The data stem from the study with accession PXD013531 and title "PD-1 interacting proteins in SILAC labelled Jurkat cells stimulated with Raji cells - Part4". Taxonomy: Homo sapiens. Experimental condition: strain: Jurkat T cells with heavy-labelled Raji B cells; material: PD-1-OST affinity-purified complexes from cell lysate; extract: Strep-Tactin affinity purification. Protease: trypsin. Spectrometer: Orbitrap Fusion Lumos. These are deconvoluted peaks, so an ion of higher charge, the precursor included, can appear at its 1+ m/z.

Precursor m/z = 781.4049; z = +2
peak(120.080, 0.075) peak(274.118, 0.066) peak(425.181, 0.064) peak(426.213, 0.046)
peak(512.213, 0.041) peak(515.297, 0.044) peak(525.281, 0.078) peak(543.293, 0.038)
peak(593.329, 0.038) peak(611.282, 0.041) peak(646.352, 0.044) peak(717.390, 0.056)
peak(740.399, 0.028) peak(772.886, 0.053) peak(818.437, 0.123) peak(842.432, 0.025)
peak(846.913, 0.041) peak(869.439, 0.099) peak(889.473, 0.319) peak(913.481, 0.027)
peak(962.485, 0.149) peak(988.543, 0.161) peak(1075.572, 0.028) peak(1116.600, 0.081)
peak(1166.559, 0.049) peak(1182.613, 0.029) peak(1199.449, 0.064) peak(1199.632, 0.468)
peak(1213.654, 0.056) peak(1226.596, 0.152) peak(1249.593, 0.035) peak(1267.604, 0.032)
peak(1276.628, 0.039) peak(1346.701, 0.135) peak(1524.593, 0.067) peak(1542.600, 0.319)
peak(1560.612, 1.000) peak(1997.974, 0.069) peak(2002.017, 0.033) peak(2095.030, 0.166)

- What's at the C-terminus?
  That is arginine (R).

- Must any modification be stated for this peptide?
  Yes. To be listed: carbamidomethylation on C4 and a heavy SILAC label on R14.

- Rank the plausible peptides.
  {"LTAC(+57.02)QVATAFNLSR(+10.01)": "near certain"}

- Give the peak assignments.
  120.080: imm. F, 646.352: y5, 717.390: y6, 772.886: precursor-NH3++, 818.437: y7, 889.473: y8, 988.543: y9, 1116.600: y10, 1276.628: y11

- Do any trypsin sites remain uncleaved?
  Count: 0.